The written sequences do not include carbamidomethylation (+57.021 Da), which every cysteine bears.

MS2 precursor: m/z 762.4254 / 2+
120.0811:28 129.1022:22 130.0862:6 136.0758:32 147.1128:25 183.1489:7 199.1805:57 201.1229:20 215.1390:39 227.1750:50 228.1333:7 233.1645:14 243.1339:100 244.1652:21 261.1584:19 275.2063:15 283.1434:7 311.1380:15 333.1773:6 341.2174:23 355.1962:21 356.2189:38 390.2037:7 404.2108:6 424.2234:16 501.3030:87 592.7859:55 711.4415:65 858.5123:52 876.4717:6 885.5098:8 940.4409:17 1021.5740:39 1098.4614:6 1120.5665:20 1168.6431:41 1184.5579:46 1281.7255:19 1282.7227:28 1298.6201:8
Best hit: IELFYFPIPEKK (prob. 99%)
Modifications: none | Chemical formula: C77H114N14O18 | Error: -4.8 ppm | Explained intensity: 67% | Backbone bonds with an ion: 8 of 11 | From protein: CMP-N-acetylneuraminate-beta-galactosamide-alpha-2,3-sialyltransferase 4 (ST3GAL4, Q11206)
Matched peaks:
120.0811 28 F immonium
129.1022 22 y1-18
130.0862 6 y1-17
136.0758 32 Y immonium
147.1128 25 y1
183.1489 7 ?
199.1805 57 ?
201.1229 20 ?
215.1390 39 a2
227.1750 50 ?
228.1333 7 ?
233.1645 14 int. LF-28
243.1339 100 b2
244.1652 21 ?
261.1584 19 int. LF
275.2063 15 y2
283.1434 7 int. FY-28
311.1380 15 int. FY
333.1773 6 ?
341.2174 23 ?
355.1962 21 int. PEK
356.2189 38 b3
390.2037 7 int. ELF
404.2108 6 ?
424.2234 16 int. LFY
501.3030 87 y4
592.7859 55 ?
711.4415 65 y6
858.5123 52 y7
876.4717 6 ?
885.5098 8 ?
940.4409 17 ?
1021.5740 39 y8
1098.4614 6 ?
1120.5665 20 ?
1168.6431 41 y9
1184.5579 46 ?
1281.7255 19 y10
1282.7227 28 y10 13C
1298.6201 8 ?

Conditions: The origin of the sample is Homo sapiens. The spectra were recorded with HCD fragmentation.